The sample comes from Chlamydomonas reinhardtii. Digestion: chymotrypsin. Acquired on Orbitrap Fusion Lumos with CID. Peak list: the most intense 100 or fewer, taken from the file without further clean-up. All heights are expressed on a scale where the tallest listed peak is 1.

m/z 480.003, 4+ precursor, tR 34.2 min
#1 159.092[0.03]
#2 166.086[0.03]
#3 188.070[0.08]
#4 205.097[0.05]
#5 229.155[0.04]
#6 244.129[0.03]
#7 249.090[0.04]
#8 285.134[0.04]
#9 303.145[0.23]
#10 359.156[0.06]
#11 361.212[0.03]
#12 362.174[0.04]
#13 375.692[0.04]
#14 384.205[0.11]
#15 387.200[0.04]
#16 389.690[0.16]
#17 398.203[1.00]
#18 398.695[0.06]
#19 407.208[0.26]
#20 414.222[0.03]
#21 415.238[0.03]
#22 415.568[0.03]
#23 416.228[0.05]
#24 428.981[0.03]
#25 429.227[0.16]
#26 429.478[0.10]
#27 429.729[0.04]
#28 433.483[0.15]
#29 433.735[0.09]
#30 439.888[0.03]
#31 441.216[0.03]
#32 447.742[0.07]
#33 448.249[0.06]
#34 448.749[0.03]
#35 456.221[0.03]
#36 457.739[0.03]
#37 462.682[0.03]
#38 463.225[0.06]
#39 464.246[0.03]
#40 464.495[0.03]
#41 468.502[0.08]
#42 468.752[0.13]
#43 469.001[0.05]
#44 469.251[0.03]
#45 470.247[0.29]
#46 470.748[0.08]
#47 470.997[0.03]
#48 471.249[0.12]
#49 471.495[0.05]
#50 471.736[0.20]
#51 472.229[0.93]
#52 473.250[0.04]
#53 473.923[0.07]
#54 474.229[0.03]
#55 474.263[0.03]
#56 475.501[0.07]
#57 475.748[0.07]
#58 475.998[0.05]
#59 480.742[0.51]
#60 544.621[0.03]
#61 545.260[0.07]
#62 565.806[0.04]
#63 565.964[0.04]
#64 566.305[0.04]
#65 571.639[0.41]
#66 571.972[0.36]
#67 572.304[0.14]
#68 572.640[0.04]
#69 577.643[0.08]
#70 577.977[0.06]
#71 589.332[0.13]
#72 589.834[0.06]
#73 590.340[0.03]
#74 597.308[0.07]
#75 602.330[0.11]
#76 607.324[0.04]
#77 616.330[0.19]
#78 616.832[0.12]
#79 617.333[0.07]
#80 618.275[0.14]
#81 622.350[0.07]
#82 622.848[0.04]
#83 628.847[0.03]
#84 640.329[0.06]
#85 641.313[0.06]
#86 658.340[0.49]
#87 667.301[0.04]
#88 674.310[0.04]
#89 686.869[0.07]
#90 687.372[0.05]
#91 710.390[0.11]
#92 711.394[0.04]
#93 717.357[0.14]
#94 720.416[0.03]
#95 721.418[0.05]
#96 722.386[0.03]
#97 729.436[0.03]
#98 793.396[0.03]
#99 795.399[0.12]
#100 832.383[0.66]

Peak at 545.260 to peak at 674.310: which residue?
Between the peaks lies a gap of 129.050, matching glutamate (E), for which the residue mass is 129.043.

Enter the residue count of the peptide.
A total of 15 residues.

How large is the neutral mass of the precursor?
1915.983 Da, which is the difference m/z − 1.00728 multiplied by 4.

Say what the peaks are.
205.10: y1, 717.36: y5, 622.35: y9²⁺, 415.24: y9³⁺, 686.87: y10²⁺, 722.39: y11²⁺, 544.62: y13³⁺, 387.20: b3, 474.23: b4, 545.26: b5, 674.31: b6, 571.64: b14³⁺, 407.21: y6-NH3²⁺, 471.74: y7-NH3²⁺, 456.22: b4-H2O, 475.50: precursor-H2O⁴⁺, 475.75: precursor-NH3⁴⁺, 159.09: immonium W, 415.57: y9³⁺ isotope, 476.00: precursor-NH3⁴⁺ isotope, 571.97: b14³⁺ isotope, 572.30: b14³⁺ 2nd isotope, 572.64: b14³⁺ 3rd isotope, 622.85: y9²⁺ isotope, 687.37: y10²⁺ isotope

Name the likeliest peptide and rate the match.
RETSAEKRELERLNW
How sure: 0.99
Runners-up: n/a

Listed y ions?
y1, y5, y9, y10, y11 and y13.